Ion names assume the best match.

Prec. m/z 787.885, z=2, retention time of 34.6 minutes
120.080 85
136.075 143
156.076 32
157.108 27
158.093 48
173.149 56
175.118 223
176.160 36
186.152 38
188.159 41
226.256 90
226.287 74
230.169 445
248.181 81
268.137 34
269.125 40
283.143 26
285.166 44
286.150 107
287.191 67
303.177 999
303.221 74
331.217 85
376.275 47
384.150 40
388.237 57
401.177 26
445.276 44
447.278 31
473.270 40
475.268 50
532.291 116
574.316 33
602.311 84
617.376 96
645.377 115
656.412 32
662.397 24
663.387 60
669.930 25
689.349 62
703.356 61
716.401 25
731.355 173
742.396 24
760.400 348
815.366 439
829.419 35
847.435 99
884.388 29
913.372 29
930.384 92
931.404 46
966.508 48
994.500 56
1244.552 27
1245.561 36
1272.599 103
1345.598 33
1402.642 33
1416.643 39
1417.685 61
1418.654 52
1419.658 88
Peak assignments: 175.12 = y1, 303.18 = y2, 815.37 = y6, 930.38 = y7, 1244.55 = y11, 331.22 = b1, 388.24 = b2, 475.27 = b3, 532.29 = b4, 645.38 = b5, 760.40 = b6, 847.44 = b7, 994.50 = b8, 1272.60 = b10, 157.11 = y1-H2O, 158.09 = y1-NH3, 285.17 = y2-H2O, 286.15 = y2-NH3, 401.18 = y3-NH3, 913.37 = y7-NH3, 742.40 = b6-H2O, 829.42 = b7-H2O, 303.22 = a1, 447.28 = a3, 617.38 = a5, 966.51 = a8, 120.08 = imm. F, 136.08 = imm. Y, 230.17 = whole tag, 1245.56 = y11 isotope
What it could be:
1) [+229.1629]-TGSGLN[+0.9840]SFYDQR, 99%
Modified residues: a TMT 6/10/11-plex tag on the N-terminus and deamidation on N6 | Elemental formula: C65[13C]4H104N17[15N]O24 | Calculated mass: 1573.7575 Da | Share of listed intensity explained: 70% | Taxon: Homo sapiens | Observed mass: 1573.755 Da | Order not fixed by the main ion series: Y9-D10

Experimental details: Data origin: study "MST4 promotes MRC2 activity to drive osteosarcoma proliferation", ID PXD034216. The origin of the sample is Homo sapiens. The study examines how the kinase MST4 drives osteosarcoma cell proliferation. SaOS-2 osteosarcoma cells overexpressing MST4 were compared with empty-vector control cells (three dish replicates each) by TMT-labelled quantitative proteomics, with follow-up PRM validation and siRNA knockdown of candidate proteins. The protease used was trypsin. The instrument in this experiment was Orbitrap Fusion; ions were fragmented by HCD.